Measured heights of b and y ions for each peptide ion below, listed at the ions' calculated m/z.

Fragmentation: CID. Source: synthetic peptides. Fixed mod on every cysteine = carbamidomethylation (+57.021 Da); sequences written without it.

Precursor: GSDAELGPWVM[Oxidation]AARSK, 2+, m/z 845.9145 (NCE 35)
<peaks>
  331.125  2 "b4"
  390.246  5 "y3"
  460.167  10 "b5"
  461.283  8 "y4"
  531.282  7 "y9++"
  532.320  32 "y5"
  559.792  9 "y10++"
  573.251  12 "b6"
  616.334  21 "y11++"
  630.273  9 "b7"
  679.356  26 "y6"
  680.856  8 "y12++"
  716.374  65 "y13++"
  727.326  6 "b8"
  729.346  3 "b14++"
  772.862  6 "b15++"
  773.888  8 "y14++"
  778.424  16 "y7"
  817.404  18 "y15++"
  913.405  6 "b9"
  964.503  3 "y8"
  1012.473  10 "b10"
  1061.556  54 "y9"
  1118.578  100 "y10"
  1159.509  3 "b11"
  1230.546  5 "b12"
  1231.662  25 "y11"
  1301.583  2 "b13"
  1360.704  7 "y12"
  1431.741  1 "y13"
  1457.684  4 "b14"
  1544.716  4 "b15"
</peaks>

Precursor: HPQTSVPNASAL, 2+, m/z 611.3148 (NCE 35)
<peaks>
  203.139  2 "y2"
  290.171  4 "y3"
  466.733  9 "b9++"
  510.249  16 "b10++"
  545.767  58 "b11++"
  551.257  2 "b5"
  572.304  100 "y6"
  650.326  91 "b6"
  861.421  4 "b8"
  932.458  11 "b9"
  1019.490  9 "b10"
</peaks>

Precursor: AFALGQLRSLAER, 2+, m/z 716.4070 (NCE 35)
<peaks>
  219.113  15 "b2"
  290.150  29 "b3"
  304.162  4 "y2"
  375.199  11 "y3"
  403.234  4 "b4"
  422.754  3 "y7++"
  460.255  2 "b5"
  472.769  2 "b9++"
  486.783  3 "y8++"
  488.283  10 "y4"
  515.294  7 "y9++"
  529.311  2 "b10++"
  571.836  9 "y10++"
  575.315  47 "y5"
  588.314  4 "b6"
  607.354  10 "y11++"
  629.351  2 "b12++"
  680.888  7 "y12++"
  701.398  9 "b7"
  731.416  2 "y6"
  844.500  2 "y7"
  857.499  23 "b8"
  944.531  7 "b9"
  972.559  1 "y8"
  1029.580  10 "y9"
  1057.615  15 "b10"
  1128.652  20 "b11"
  1142.664  1 "y10"
  1213.701  2 "y11"
  1257.695  100 "b12"
</peaks>